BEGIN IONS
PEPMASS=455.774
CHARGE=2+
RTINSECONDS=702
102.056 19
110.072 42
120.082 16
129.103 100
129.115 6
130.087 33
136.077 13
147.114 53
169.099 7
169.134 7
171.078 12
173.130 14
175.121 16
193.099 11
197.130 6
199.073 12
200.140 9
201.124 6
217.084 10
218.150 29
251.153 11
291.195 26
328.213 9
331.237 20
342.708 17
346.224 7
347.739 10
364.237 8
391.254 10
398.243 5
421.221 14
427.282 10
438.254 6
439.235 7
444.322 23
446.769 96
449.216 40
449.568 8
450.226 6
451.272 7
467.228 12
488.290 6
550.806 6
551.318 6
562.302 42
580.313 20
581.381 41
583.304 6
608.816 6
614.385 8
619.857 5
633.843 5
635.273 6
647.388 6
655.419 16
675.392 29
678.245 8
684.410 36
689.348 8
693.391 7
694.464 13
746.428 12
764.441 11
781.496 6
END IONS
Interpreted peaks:
- 147.114: y1
- 218.150: y2
- 331.237: y3
- 444.322: y4
- 581.381: y5
- 291.195: y5++
- 694.464: y6
- 347.739: y6++
- 781.496: y7
- 391.254: y7++
- 217.084: b2
- 467.228: b4
- 580.313: b5
- 693.391: b6
- 764.441: b7
- 129.103: y1-H2O
- 130.087: y1-NH3
- 200.140: y2-H2O
- 201.124: y2-NH3
- 199.073: b2-H2O
- 449.216: b4-H2O
- 562.302: b5-H2O
- 675.392: b6-H2O
- 746.428: b7-H2O
- 102.056: a1
- 439.235: a4
- 446.769: precursor-H2O++
- 251.153: IH internal
- 364.237: IHL internal
- 451.272: SIHL internal
- 110.072: imm H
Best match: ESIHLIAK
Match confidence: high
Calculated monoisotopic mass: 909.5284 Da; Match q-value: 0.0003; Source protein: 4-hydroxy-tetrahydrodipicolinate reductase (DEACI_0846, A0A8S0WLU3); Position in protein: 216-223; Precursor neutral mass: 909.533 Da

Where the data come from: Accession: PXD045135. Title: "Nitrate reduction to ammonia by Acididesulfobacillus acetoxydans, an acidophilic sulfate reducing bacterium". Origin (species): Acididesulfobacillus acetoxydans. Experimental condition: strain: DSM 29876; material: cells; medium: anoxic basal medium with glycerol and yeast extract; time: mid-exponential phase; treatment: nitrate as electron acceptor (20 mM nitrate). Proteins were cut into peptides with trypsin. The instrument in this experiment was Orbitrap Exploris 480; ions were fragmented by HCD.